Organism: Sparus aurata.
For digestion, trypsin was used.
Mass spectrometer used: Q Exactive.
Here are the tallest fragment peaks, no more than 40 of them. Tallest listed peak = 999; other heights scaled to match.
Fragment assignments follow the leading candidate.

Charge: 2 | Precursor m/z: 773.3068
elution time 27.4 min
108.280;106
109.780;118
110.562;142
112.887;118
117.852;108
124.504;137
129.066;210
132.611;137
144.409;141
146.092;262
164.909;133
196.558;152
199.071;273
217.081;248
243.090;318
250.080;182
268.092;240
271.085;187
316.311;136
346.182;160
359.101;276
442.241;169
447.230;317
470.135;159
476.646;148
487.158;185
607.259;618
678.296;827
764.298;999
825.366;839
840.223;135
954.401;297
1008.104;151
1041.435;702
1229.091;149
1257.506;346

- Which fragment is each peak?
  346.182 = y3 +NGR; 447.230 = y4 +T; 607.259 = y5 +C(+57.02); 678.296 = y6 +A; 825.366 = y7 +F; 954.401 = y8 +E; 1041.435 = y9 +S; 1257.506 = y11 +SE; 271.085 = b2-H2O; 359.101 = b3-NH3; 487.158 = b4-H2O; 764.298 = p-H2O 2+; 199.071 = SE-H2O internal; 217.081 = SE internal

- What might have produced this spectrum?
  QC(+57.02)SESEFAC(+57.02)TNGR (prob. 0.99)